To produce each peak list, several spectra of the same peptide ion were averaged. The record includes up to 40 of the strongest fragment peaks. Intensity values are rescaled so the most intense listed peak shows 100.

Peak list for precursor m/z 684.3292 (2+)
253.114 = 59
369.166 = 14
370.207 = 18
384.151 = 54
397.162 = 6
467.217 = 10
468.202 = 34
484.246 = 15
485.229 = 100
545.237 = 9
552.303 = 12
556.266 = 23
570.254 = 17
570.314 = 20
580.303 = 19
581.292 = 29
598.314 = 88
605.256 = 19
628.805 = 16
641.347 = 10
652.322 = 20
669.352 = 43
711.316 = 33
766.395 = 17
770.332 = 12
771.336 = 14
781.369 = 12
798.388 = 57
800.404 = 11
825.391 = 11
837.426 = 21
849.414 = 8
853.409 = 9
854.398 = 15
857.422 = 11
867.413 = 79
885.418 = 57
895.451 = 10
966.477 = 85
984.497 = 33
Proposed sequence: AAINDIAESVMSF
How sure: confident
Modifications: none; Elemental formula: C59H94N14O21S; Monoisotopic mass: 1366.6439 Da; Intensity explained: 77%; Order not shown by the fragments: A1-N4, S12-F13
Ion assignments:
ion	m/z
b5	485.229
b6	598.314
b10-H2O	966.477
b9-H2O	867.413
y2	253.114
b9	885.418
b8	798.388
y3	384.151
b7	669.352
b5-NH3	468.202
b10	984.497
b6-NH3	581.292
b7-NH3	652.322
a6	570.314
b6-H2O	580.303
b4	370.207
y5	570.254
y7	770.332
b8-NH3	781.369
a9	857.422
a7	641.347
b5-H2O	467.217

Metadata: The sample derives from Zea mays. How were the ions fragmented? By CID.